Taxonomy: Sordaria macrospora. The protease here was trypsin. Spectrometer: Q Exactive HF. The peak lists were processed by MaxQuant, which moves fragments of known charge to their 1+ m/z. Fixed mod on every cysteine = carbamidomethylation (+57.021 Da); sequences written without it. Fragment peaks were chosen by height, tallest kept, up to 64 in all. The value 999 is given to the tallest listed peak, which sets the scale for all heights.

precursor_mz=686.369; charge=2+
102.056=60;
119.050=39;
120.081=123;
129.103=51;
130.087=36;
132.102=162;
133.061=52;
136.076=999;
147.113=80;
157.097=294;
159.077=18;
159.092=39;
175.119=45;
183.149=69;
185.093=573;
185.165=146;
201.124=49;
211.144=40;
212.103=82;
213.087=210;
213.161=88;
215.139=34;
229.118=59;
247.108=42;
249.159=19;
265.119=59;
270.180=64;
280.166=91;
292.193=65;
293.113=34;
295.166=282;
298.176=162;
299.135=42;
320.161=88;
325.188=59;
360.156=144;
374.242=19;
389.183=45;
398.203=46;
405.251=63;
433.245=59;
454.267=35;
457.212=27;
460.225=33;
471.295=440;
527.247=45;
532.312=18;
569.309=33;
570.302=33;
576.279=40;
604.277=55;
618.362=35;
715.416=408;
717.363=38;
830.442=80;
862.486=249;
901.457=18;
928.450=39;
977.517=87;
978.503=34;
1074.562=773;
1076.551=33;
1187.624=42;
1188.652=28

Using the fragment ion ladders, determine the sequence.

Precursor m/z 686.369 at 2+ works out to 1370.723 Da neutral mass.

The y series is read from the C-terminus and starts from water plus a proton (19.018):
y1 147.113: +128.095 = K
y3 374.242: +227.129 = a mass that would fit A + R, or L/I + N, or Q + V
y4 471.295: +97.053 = P
y5 618.362: +147.067 = F
y6 715.416: +97.054 = P
y7 862.486: +147.070 = F
y8 977.517: +115.031 = D
y9 1074.562: +97.045 = P
Subtracting the last y ion from MH+: 297.17 = residues not identified by this step

b ladder as read from the N-terminus, with a proton (1.007) as the base:
b2 185.093: +184.086 = a mass that would fit P + S
b3 298.176: +113.083 = L/I
b ion 901.457: +603.281 = residues not identified by this step

Partial sequence: [gap 184.086]LPDFPFP[gap 227.129]K. Each L may be isoleucine.

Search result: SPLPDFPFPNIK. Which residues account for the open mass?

184.086: SP, 184.085 by calculation
227.129: NI, 227.127 by calculation
The whole peptide comes to 1370.723 Da, against 1370.723 measured.

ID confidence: 99%
Peak annotations: 120.081 F immonium; 129.103 y(1)-H2O; 130.087 y(1)-NH3; 147.113 y(1); 157.097 a(2); 183.149 int(PL-CO); 185.093 b(2); 211.144 int(PL); 212.103 int(PN); 213.087 int(PD); 270.180 a(3); 280.166 b(3)-H2O; 298.176 b(3); 325.188 int(PNI); 360.156 int(PDF); 374.242 y(3); 454.267 y(4)-NH3; 457.212 int(PDFP); 471.295 y(4); 569.309 int(PFPNI); 604.277 int(PDFPF); 618.362 y(5); 715.416 y(6); 862.486 y(7); 901.457 b(8); 977.517 y(8); 1074.562 y(9)